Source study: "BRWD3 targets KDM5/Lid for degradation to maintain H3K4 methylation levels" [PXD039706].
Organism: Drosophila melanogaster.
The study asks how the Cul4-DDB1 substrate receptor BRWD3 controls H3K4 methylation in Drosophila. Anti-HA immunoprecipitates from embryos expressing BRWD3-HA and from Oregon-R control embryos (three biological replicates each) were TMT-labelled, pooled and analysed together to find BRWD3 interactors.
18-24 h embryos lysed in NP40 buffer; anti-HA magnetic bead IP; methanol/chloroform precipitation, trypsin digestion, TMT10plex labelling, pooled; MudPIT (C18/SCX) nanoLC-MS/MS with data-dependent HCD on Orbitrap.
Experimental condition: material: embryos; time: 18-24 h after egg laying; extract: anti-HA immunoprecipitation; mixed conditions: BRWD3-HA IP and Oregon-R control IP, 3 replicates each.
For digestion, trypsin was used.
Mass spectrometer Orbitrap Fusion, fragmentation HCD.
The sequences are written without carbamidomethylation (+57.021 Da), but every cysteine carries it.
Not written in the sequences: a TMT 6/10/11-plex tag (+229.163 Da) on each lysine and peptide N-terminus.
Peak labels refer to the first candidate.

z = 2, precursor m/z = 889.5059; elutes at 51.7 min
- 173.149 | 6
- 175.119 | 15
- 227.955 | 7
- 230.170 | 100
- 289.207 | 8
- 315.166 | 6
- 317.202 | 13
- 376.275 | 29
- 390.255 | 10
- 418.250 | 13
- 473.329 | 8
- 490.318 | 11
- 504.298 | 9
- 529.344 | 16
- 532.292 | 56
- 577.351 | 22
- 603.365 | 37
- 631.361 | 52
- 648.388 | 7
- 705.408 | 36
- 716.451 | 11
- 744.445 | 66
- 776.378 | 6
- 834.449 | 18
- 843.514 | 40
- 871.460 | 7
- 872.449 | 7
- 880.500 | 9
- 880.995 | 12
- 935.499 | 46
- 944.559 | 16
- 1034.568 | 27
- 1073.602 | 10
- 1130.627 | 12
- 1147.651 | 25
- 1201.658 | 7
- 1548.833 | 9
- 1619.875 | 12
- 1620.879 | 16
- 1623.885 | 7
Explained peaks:
| m/z | ion |
|---|---|
| 376.275 | y1 +K |
| 490.318 | y2 +N |
| 577.351 | y3 +S |
| 648.388 | y4 +A |
| 705.408 | y5 +G |
| 834.449 | y6 +E |
| 935.499 | y7 +T |
| 1034.568 | y8 +V |
| 1147.651 | y9 +L |
| 317.202 | b1 +S |
| 418.250 | b2 +T |
| 532.292 | b3 +N |
| 631.361 | b4 +V |
| 744.445 | b5 +L |
| 843.514 | b6 +V |
| 944.559 | b7 +T |
| 1073.602 | b8 +E |
| 1130.627 | b9 +G |
| 1201.658 | b10 +A |
| 289.207 | a1 |
| 390.255 | a2 |
| 504.298 | a3 |
| 603.365 | a4 |
| 716.451 | a5 |
| 880.500 | p-18^2 |
| 880.995 | p-17^2 |
| 315.166 | int(TNV) |
| 230.170 | tag ion |
Best hit: STNVLVTEGASNK (0.99)
Monoisotopic mass: 1776.9987 Da | Intensity explained: 86% | Cleavages seen: 12 of 12 | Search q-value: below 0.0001 | Order not fixed by the main ion series: none